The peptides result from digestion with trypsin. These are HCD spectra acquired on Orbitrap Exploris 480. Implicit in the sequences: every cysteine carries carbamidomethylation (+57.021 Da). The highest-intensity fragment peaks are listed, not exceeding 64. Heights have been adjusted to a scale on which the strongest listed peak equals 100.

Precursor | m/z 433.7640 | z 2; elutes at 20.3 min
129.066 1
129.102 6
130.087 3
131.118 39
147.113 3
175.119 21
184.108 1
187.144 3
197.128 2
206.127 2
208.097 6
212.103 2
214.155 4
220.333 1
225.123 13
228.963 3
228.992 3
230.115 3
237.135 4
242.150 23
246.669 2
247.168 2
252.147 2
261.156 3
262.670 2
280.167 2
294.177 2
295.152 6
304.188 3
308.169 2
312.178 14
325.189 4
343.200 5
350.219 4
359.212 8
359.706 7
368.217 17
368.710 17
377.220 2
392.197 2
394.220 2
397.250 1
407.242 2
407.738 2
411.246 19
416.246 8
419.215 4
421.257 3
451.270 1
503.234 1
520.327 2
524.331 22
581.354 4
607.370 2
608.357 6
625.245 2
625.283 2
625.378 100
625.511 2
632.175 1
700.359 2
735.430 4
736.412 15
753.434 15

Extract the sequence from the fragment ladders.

Precursor at m/z 433.7640 and 2+, hence neutral mass 865.513 Da.

From a start of water plus a proton (19.018), the y ions read from the C-terminal end:
y1 175.119: +156.101 = R
y2 312.178: +137.059 = H
y3 411.246: +99.068 = V
y4 524.331: +113.085 = L/I
y5 625.378: +101.047 = T
y6 753.434: +128.056 = Q
What is left from the last y ion to MH+: 113.09 = L/I

b series (read from the N-terminus; start 1.007, a proton):
b2 242.150: +241.143 = a gap that may be L/I + Q (this step gives no order)
b3 343.200: +101.050 = T

The match is LQTIVHR (calculated mass 865.513 Da). The steps do not tell L from I, so the letters chosen there are not shown by the ladders.

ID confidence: firm
Interpreted peaks:
175.119 y1
212.103 QT-H2O internal
214.155 a2
225.123 b2-NH3
230.115 QT internal
237.135 VH internal
242.150 b2
262.670 y4++
295.152 y2-NH3
304.188 y5-H2O++
312.178 y2
325.189 b3-H2O
343.200 b3
350.219 IVH internal
368.217 y6-H2O++
368.710 y6-NH3++
377.220 y6++
394.220 y3-NH3
411.246 y3
451.270 TIVH internal
524.331 y4
607.370 y5-H2O
608.357 y5-NH3
625.378 y5
735.430 y6-H2O
736.412 y6-NH3
753.434 y6